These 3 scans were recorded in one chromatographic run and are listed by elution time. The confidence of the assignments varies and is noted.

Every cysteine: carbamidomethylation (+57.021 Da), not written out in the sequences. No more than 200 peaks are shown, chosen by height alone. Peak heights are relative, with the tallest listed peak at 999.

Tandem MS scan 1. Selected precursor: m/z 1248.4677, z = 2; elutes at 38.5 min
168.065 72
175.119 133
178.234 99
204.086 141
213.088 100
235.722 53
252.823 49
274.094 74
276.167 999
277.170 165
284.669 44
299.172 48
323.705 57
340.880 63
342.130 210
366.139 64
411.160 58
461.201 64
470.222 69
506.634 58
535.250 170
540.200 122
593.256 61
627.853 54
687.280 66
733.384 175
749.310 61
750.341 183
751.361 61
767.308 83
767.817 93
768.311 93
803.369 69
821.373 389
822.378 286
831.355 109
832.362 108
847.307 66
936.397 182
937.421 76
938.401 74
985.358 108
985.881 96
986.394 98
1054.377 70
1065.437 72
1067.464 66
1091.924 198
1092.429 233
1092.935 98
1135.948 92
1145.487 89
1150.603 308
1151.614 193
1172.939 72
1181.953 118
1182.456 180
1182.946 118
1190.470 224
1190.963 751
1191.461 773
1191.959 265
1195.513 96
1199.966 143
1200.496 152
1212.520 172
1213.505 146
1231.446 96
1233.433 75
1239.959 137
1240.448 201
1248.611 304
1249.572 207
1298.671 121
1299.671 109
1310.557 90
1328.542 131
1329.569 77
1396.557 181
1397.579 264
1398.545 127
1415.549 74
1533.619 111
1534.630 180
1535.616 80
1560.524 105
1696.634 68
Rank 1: QSPDEFCHS(+79.97)DFEDASQGSDTR isolated at M+1 (98%)
Calculated monoisotopic mass: 2493.9016 Da
Protein: BTB/POZ domain-containing protein KCTD16 (Kctd16, Q5DTY9)
Observed mass: 2494.921 Da (M+1 peak)
Identified fragments: y1 (175.119), y2 (276.167), y2 M+1 (277.170), PDE internal (342.130), b4-NH3 (411.160), y4-NH3 (461.201), y5 (535.250), b5-NH3 (540.200), y7 (750.341), y14-H3PO4 2+ (767.308), y8-H2O (803.369), y8 (821.373), y8 M+1 (822.378), b7-NH3 (847.307), y9 (936.397), y10 (1065.437), y11 (1212.520), y13-H3PO4 (1396.557), y14-H3PO4 (1533.619), y14-H3PO4 M+1 (1534.630)

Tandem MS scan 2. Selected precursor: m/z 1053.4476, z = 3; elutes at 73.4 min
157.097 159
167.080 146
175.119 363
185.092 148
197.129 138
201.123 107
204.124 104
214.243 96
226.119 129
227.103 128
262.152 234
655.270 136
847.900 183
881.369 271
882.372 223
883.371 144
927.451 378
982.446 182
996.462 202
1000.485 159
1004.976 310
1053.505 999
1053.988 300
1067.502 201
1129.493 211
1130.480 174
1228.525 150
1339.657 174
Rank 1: SPVSFS(+79.97)PTDHSLSTSSGSSVFTPEYDDSR isolated at M+2 (40%) or SPVS(+79.97)FSPTDHSLSTSSGSSVFTPEYDDSR isolated at M+2 (15%) or S(+79.97)PVSFSPTDHSLSTSSGSSVFTPEYDDSR isolated at M+2 (5%) or SPVSFSPTDHS(+79.97)LSTSSGSSVFTPEYDDSR isolated at M+2 (5%) or something else (35%)
Observed mass: 3157.321 Da (M+2 peak)
Identified fragments, taking the likeliest candidate: a2 (157.097), b2-H2O (167.080), y1 (175.119), b2 (185.092), PV internal (197.129), SL internal (201.123), PE internal (227.103), y2 (262.152), y5 (655.270), y7 (881.369), y7 M+1 (882.372), y7 M+2 (883.371), y9 (1129.493)

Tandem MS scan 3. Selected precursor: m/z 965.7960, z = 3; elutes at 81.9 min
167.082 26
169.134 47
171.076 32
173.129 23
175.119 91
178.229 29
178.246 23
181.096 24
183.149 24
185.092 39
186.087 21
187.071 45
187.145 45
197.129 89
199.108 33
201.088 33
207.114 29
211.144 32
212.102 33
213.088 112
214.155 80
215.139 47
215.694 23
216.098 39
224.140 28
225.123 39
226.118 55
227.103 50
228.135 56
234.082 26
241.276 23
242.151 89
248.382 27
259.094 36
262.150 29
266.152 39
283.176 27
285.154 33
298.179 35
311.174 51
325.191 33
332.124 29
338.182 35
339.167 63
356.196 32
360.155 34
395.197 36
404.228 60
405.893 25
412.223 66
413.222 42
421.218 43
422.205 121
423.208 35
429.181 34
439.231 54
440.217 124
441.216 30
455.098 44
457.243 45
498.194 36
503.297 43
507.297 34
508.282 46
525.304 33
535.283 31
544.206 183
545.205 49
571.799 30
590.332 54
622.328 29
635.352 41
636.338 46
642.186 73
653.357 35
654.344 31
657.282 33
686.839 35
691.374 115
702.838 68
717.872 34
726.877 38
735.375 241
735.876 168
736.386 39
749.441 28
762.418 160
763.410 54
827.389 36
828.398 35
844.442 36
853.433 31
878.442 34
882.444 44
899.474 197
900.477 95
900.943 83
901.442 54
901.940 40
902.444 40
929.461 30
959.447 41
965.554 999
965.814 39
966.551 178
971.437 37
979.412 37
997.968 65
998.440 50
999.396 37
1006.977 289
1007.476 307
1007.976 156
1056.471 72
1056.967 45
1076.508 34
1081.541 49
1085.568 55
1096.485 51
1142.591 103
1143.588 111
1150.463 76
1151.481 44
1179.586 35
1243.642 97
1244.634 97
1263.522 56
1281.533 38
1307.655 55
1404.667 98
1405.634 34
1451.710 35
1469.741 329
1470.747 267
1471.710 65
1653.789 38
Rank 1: QLNTITLPDFS(+79.97)DPETGSVHATSVAASR isolated at M+1 (99%)
Calculated monoisotopic mass: 2893.3495 Da
Protein: Tetratricopeptide repeat protein 7B (Ttc7b, E9Q6P5)
Observed mass: 2894.366 Da (M+1 peak)
Identified fragments: y1 (175.119), LP-CO internal (183.149), PD-CO internal (185.092), TI-CO internal (187.145), TI-H2O internal (197.129), PE-CO internal (199.108), LP internal (211.144), PD internal (213.088), a2 (214.155), TI internal (215.139), NT internal (216.098), b2-H2O (224.140), b2-NH3 (225.123), PE internal (227.103), LN internal (228.135), b2 (242.151), y2 (262.150), b3-H2O (338.182), b3-NH3 (339.167), b3 (356.196), PDF internal (360.155), y4 (404.228), b4-H2O (439.231), b4-NH3 (440.217), b4-NH3 M+1 (441.216), b4 (457.243), y5 (503.297), y12 2+ (571.799), y6 (590.332), y13 2+ (622.328), PDFS(+79.97)D internal (642.186), b6-H2O (653.357), b6-NH3 (654.344), y14 2+ (686.839), y7 (691.374), y15 2+ (735.375), y15 2+ M+1 (735.876), y8 (762.418), y17-H3PO4 2+ (827.389), y9-NH3 (882.444), y9 (899.474), y9 M+1 (900.477), y18-H3PO4 2+ (900.943), y18-H3PO4 2+ M+1 (901.442), y18-H3PO4 2+ M+2 (901.940), y18-H3PO4 2+ M+3 (902.444), precursor-H2O 3+ (959.447), y19-H2O 2+ (998.440), y20-H3PO4 2+ (1006.977), y20-H3PO4 2+ M+1 (1007.476), y20-H3PO4 2+ M+2 (1007.976), y11 (1085.568), y12 (1142.591), y12 M+1 (1143.588), y13 (1243.642), y13 M+1 (1244.634), y15-H2O (1451.710), y15 (1469.741), y15 M+1 (1470.747), y17-H3PO4 (1653.789)

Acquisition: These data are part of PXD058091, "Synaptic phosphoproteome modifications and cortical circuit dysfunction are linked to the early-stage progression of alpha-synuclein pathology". Species: Mus musculus. Sample details: strain: C57; material: sensorimotor cortex homogenate; treatment: monomeric alpha-synuclein (control); time: 3 months post-injection; extract: phosphopeptide enrichment (PolyMAC). For digestion, trypsin was used. Fragmentation by HCD; spectra measured on Orbitrap Fusion Lumos.